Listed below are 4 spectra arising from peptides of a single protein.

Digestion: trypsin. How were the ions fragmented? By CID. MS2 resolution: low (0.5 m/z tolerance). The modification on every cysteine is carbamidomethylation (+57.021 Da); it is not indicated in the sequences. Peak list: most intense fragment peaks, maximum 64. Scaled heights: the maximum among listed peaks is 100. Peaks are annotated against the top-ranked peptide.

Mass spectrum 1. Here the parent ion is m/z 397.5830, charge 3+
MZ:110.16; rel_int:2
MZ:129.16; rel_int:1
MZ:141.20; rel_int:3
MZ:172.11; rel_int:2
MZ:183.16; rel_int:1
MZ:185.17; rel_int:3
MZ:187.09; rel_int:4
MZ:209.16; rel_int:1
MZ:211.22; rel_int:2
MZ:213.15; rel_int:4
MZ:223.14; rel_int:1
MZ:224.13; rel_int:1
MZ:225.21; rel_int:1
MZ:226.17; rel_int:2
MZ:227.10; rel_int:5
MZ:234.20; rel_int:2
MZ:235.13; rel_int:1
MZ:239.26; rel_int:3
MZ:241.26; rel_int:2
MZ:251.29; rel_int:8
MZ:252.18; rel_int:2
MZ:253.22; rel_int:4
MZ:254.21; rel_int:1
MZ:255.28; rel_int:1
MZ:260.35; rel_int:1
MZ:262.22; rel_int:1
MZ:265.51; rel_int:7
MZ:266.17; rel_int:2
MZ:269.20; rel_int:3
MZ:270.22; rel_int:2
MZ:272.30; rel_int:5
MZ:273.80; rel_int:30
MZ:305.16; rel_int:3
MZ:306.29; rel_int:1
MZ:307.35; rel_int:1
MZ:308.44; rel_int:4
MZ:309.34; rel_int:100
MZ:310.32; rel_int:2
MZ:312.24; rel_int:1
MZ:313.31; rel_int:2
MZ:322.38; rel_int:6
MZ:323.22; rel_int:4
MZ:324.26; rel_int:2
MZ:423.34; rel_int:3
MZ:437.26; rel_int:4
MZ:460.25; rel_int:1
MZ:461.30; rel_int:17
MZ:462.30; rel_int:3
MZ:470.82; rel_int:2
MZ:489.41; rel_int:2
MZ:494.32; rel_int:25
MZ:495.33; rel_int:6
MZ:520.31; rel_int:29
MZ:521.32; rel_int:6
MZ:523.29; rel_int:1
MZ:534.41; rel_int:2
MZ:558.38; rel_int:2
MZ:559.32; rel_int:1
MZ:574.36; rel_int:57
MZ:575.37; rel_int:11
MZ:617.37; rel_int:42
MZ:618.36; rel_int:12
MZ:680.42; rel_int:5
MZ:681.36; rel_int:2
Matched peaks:
110.16 immonium H
251.29 b2
309.34 y5^2
423.34 y3
461.30 b4
462.30 b4 13C
520.31 y4
521.32 y4 13C
574.36 b5
575.37 b5 13C
617.37 y5
618.36 y5 13C
Interpretation: LHPLLPPYIK
Chance of being right: 99%

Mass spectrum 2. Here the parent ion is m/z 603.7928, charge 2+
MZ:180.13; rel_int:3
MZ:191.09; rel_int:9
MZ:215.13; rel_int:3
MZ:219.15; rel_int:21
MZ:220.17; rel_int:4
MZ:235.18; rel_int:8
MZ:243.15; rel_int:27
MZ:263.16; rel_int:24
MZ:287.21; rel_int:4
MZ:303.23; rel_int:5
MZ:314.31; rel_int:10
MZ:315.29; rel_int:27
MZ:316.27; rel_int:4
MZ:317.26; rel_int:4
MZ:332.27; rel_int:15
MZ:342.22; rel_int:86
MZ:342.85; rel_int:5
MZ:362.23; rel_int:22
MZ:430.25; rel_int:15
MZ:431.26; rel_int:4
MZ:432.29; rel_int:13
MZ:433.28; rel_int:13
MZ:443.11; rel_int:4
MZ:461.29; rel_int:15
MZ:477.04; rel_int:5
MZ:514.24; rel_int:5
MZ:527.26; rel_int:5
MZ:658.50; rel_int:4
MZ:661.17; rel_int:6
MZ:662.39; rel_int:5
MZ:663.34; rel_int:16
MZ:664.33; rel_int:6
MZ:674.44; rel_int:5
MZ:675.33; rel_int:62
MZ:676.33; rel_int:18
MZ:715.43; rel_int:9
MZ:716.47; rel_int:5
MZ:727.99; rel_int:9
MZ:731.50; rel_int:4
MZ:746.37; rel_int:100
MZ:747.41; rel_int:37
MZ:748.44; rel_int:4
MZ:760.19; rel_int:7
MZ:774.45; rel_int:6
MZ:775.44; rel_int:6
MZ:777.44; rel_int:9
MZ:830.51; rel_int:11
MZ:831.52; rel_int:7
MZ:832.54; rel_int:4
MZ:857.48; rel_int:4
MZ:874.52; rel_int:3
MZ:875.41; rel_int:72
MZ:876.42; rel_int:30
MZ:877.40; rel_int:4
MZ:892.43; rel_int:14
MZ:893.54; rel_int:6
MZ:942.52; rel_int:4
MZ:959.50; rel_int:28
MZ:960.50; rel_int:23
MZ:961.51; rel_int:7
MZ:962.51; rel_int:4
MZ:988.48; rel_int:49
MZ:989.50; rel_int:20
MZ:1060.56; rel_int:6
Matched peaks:
191.09 a2
219.15 b2
314.31 b3-18
315.29 y3
332.27 b3
430.25 y4
431.26 y4 13C
461.29 b4
514.24 b5-18
527.26 y5-17
663.34 b6
664.33 b6 13C
675.33 y6
676.33 y6 13C
746.37 y7
747.41 y7 13C
777.44 b7
857.48 y8-18
874.52 b8-18
875.41 y8
876.42 y8 13C
892.43 b8
893.54 b8 13C
988.48 y9
989.50 b9
1060.56 b10
Interpretation: AFLEAMNDPAK
Chance of being right: 99%

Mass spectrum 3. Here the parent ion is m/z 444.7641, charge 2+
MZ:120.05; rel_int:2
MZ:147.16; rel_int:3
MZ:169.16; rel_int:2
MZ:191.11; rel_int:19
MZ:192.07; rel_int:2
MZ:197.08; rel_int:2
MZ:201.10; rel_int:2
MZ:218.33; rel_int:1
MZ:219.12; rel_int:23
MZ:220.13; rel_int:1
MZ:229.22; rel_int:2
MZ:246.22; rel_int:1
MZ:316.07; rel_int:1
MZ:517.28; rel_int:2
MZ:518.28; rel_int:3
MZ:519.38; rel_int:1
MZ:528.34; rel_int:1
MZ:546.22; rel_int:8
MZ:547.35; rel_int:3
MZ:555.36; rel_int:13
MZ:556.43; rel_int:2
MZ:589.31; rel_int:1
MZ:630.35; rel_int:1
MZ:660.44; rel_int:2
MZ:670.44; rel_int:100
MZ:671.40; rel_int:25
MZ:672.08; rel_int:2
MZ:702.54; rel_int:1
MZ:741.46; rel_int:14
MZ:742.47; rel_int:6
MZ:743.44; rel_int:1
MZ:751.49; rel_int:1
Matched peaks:
147.16 y1
191.11 a2
219.12 b2
246.22 y2
518.28 a5
546.22 b5
547.35 b5 13C
555.36 y5
556.43 y5 13C
670.44 y6
671.40 y6 13C
741.46 y7
Interpretation: FADIVPVK
Chance of being right: 99%

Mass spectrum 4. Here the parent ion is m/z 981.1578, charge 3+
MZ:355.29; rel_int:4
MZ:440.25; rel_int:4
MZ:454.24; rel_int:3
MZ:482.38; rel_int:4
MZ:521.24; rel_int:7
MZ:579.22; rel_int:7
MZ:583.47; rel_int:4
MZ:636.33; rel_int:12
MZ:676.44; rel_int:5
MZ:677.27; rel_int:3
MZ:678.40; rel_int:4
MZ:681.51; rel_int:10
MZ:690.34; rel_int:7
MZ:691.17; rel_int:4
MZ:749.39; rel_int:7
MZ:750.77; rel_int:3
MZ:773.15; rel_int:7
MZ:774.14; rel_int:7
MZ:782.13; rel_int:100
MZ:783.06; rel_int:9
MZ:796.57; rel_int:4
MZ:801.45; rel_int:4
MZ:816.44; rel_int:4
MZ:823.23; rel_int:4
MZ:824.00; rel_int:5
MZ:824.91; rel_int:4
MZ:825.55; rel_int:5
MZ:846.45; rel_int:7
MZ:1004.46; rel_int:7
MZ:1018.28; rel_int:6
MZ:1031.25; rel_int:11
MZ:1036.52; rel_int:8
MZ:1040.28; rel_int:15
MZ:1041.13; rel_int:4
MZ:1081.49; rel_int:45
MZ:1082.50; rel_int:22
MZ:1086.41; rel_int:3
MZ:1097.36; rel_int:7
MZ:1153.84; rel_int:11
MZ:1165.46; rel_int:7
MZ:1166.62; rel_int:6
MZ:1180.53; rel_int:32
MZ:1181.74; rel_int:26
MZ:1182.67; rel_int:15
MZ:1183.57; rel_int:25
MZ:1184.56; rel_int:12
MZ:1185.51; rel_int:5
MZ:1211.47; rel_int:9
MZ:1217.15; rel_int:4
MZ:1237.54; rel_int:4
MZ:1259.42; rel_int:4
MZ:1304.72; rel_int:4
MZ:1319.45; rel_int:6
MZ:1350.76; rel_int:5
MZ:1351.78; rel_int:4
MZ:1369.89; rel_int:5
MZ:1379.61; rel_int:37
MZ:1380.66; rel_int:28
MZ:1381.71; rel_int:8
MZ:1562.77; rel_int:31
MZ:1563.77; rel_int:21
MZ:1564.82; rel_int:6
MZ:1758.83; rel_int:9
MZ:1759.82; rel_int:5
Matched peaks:
521.24 y5
579.22 b6
636.33 y6
676.44 b7
681.51 b13-18^2
690.34 b13^2
749.39 y7
782.13 y15^2
796.57 b15^2
846.45 y8-17
1031.25 b20-18^2
1036.52 b10
1040.28 b20^2
1081.49 y10
1082.50 y10 13C
1153.84 b22^2
1165.46 b11-18
1166.62 b11-18 13C
1180.53 y11
1183.57 b11
1184.56 b11 13C
1211.47 b23^2
1350.76 y13
1351.78 y13 13C
1369.89 b26^2
1379.61 b13
1380.66 b13 13C
1562.77 y15
1563.77 y15 13C
1758.83 y17
1759.82 y17 13C
Interpretation: AAHEGLPQMTFPVPDGIVFANIDSETGK
Chance of being right: 99%

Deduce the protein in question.
Penicillin-binding protein 1A (B9G79_17495, A0A1Z3NCN7, Bdellovibrio bacteriovorus).

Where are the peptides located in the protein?
FADIVPVK (354-361), LHPLLPPYIK (368-377), AFLEAMNDPAK (698-708), AAHEGLPQMTFPVPDGIVFANIDSETGK (824-851).

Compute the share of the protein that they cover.
57 of 891 amino acid residues (6%).